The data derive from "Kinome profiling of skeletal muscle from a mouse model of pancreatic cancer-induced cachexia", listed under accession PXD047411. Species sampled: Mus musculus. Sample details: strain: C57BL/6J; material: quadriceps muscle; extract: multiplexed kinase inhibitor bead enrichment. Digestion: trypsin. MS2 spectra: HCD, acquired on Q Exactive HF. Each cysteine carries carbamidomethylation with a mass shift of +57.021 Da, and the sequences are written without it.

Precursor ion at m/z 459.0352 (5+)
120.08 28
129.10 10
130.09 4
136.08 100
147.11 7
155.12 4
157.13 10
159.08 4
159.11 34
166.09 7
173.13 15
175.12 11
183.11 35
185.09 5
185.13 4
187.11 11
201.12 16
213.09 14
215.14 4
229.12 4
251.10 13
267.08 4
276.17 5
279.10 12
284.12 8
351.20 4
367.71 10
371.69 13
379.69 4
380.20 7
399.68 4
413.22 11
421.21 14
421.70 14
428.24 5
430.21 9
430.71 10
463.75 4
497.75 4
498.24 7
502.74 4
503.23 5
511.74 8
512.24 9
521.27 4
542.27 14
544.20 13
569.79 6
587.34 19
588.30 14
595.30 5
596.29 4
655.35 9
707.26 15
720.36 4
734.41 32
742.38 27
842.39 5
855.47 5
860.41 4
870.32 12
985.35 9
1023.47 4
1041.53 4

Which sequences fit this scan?
QPLHHYTYLPDALSLEHTR
Confidence in the match: firm, 99%

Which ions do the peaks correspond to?
imm. Y = 136.08; y(1) = 175.12; y(2) = 276.17; int. PDA = 284.12; y(6)²⁺ = 371.69; b(6)-H2O²⁺ = 379.69; y(10)³⁺ = 380.20; y(3) = 413.22; y(7)²⁺ = 428.24; b(7)-H2O²⁺ = 430.21; b(7)-NH3²⁺ = 430.71; y(8)²⁺ = 463.75; b(8)-H2O²⁺ = 511.74; b(8)-NH3²⁺ = 512.24; y(9)²⁺ = 521.27; y(4) = 542.27; y(10)²⁺ = 569.79; b(5)-H2O = 595.30; b(5)-NH3 = 596.29; y(5) = 655.35; y(6) = 742.38; y(7) = 855.47; b(7)-NH3 = 860.41; b(8)-NH3 = 1023.47; y(9) = 1041.53

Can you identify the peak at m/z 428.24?
It is y(7)²⁺ at m/z 428.24: the last 7 residues (LSLEHTR), charge 2+.

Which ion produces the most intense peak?
m/z: 136.08 | Ion: imm. Y | Description: the immonium ion of tyrosine

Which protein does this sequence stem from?
Nebulin (Neb, A0A571BF58), residues 1402 to 1420.